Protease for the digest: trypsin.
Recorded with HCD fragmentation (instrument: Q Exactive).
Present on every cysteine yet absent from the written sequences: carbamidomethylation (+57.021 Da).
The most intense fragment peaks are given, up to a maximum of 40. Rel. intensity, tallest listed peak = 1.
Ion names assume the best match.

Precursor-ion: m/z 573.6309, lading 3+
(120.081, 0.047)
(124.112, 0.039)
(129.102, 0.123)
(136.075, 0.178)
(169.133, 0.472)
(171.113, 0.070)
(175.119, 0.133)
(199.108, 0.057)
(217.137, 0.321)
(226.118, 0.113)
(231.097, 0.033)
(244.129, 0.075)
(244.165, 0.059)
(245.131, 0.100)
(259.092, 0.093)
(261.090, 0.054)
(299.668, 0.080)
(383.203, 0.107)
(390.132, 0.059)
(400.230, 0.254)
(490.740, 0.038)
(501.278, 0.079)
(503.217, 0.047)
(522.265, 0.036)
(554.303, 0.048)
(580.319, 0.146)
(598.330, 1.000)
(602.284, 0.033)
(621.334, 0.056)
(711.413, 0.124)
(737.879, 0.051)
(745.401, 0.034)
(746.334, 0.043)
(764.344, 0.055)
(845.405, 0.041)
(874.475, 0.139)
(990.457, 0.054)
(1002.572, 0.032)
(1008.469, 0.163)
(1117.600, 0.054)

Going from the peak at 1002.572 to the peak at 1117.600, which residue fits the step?
The step is 115.028; aspartate (D) has residue mass 115.027 and matches it.

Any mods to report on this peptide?
No, none.

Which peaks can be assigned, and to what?
175.119 y(1) +R, 400.230 y(3) +PQ, 501.278 y(4) +T, 598.330 y(5) +P, 299.668 y(5) 2+, 711.413 y(6) +I, 874.475 y(7) +Y, 1002.572 y(8) +K, 1117.600 y(9) +D, 737.879 y(12) 2+ +EEV, 245.131 b(2) +LM, 503.217 b(4) +EE, 602.284 b(5) +V, 845.405 b(7) +DK, 1008.469 b(8) +Y, 383.203 y(3)-NH3, 580.319 y(5)-H2O, 990.457 b(8)-H2O, 217.137 a(2), 171.113 internal PT-CO, 199.108 internal PT, 226.118 internal PQ, 231.097 internal EE-CO, 244.129 internal DK, 259.092 internal EE, 261.090 internal ME, 390.132 internal MEE, 136.075 imm(Y)

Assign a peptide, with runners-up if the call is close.
LMEEVDKYIPTPQR - high, 99%